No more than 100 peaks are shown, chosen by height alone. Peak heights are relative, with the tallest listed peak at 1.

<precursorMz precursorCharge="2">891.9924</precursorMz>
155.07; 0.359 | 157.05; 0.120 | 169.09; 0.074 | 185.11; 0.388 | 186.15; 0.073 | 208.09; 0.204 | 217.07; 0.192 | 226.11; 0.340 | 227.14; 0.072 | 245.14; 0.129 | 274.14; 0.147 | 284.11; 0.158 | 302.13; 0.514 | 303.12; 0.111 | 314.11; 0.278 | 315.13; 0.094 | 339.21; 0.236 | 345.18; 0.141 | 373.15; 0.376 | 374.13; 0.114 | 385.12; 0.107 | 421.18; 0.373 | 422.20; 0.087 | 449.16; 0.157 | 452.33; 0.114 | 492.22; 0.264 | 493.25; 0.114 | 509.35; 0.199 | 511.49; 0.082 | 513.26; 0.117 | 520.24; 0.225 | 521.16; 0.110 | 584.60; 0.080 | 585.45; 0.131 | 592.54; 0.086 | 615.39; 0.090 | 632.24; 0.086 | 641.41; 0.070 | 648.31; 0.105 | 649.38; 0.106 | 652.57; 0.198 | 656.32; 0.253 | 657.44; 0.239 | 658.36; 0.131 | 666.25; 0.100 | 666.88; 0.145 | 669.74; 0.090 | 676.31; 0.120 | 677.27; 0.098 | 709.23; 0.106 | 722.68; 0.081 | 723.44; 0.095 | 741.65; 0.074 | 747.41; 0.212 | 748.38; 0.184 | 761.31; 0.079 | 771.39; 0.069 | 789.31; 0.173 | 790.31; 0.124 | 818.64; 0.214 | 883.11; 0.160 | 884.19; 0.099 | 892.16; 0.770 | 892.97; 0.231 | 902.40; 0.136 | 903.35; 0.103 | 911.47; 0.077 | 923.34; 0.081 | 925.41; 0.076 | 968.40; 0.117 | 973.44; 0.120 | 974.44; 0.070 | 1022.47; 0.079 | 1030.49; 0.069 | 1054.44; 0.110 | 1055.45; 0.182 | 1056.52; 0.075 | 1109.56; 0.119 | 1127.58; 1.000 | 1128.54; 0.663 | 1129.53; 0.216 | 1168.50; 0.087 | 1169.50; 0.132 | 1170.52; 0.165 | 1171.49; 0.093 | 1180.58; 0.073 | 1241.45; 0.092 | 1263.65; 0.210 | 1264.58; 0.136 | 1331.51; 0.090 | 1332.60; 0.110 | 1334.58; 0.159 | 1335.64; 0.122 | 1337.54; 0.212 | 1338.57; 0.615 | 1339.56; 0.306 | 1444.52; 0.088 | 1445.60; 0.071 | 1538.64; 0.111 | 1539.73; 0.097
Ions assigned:
155.07: y1
208.09: y2-H2O
217.07: a2
226.11: y2
245.14: b2
274.14: a3
284.11: b3-H2O
302.13: b3
339.21: y3
421.18: a4
449.16: b4
452.33: y4
492.22: a5
520.24: b5
615.39: y5
656.32: b6
741.65: y13 2+
818.64: y15 2+
883.11: prec-H2O 2+
911.47: b9
973.44: y8
974.44: y8 13C
1022.47: b10-H2O
1030.49: y9
1109.56: y10-H2O
1127.58: y10
1128.54: y10 13C
1168.50: b11
1263.65: y11
1264.58: y11 13C
1331.51: b12
1334.58: y12
1335.64: y12 13C
What it could be: {"FPGFAK[+8.0142]PGTEQYLLAK[+8.0142]": "almost certain"}
Modifications: a heavy SILAC label on K6 and a heavy SILAC label on K16
Formula: C73[13C]12H127N15[15N]4O22
Precursor error: +0.9 ppm
Backbone bonds with an ion: 14 of 15
Protein match: Sorting nexin-9 (SNX9, Q9Y5X1)
Protein positions: 208-223
Protein's organism: Homo sapiens
Measured neutral mass: 1781.970 Da
Order taken from the database: E10-Q11

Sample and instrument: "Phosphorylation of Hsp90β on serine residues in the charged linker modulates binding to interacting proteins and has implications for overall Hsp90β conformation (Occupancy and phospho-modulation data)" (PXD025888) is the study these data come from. Material from Homo sapiens was analysed. Data acquired on Orbitrap Fusion. Fragment tolerance: 0.5 m/z.